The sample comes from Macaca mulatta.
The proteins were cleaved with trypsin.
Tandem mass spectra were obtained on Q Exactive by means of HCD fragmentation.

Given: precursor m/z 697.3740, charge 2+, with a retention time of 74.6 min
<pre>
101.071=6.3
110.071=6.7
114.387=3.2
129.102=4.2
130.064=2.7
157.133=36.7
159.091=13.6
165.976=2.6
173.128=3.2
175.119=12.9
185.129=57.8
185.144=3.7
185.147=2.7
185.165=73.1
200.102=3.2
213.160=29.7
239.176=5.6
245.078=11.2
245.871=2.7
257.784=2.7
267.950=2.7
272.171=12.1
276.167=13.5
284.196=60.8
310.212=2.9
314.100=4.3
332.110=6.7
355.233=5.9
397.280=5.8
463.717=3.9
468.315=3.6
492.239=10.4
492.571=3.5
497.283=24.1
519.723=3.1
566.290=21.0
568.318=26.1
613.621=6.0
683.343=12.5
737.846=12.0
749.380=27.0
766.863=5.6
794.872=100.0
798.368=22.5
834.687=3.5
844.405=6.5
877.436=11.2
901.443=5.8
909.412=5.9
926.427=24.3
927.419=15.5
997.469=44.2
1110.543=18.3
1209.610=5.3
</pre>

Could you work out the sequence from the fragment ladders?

Precursor: m/z 697.3740; charge: 2+; neutral mass: 1392.733 Da.

The y ladder begins at 19.018 (water plus a proton) and is read from the C-terminus:
y1 175.119: +156.101 = R
y2 272.171: +97.052 = P
y4 497.283: +225.112 = a gap (could be P + Q, in either order)
y5 568.318: +71.035 = A
y6 683.343: +115.025 = D
y7 798.368: +115.025 = D
y8 926.427: +128.059 = Q
y9 997.469: +71.042 = A
y10 1110.543: +113.074 = L/I
y11 1209.610: +99.067 = V
Step from the last y ion to MH+: 184.13 = a gap (could be A + L/I, in either order)

b ladder, starting at 1.007 for a proton, read from the N-terminus:
b2 185.129: +184.122 = a gap (could be A + L/I, in either order)
b3 284.196: +99.067 = V
b4 397.280: +113.084 = L/I
b5 468.315: +71.035 = A

These singly charged ions give only part of the sequence: [gap 184.122]VLAQDDA[gap 225.112]PR. L is written for L/I.

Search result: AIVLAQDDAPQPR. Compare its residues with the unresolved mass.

AI accounts for the 184.122 gap (calc. 184.121).
PQ accounts for the 225.112 gap (calc. 225.111).
Calculated mass 1392.736 Da; observed 1392.733 Da.

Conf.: near certain
Labelled peaks:
  101.071 imm. Q
  157.133 a2
  175.119 y1
  185.129 b2
  185.165 int(IV-CO)
  200.102 int(AQ)
  213.160 int(IV)
  272.171 y2
  284.196 b3
  397.280 b4
  463.717 y8²⁺
  468.315 b5
  497.283 y4
  568.318 y5
  683.343 y6
  798.368 y7
  909.412 y8-NH3
  926.427 y8
  997.469 y9
  1110.543 y10
  1209.610 y11
Further peaks fit a co-eluting peptide: DESWQGTVTDTR (2+, m/z 697.81): b2 245.078, y2 276.167, b3 332.110, y4 492.239, y7 749.380, y8 877.436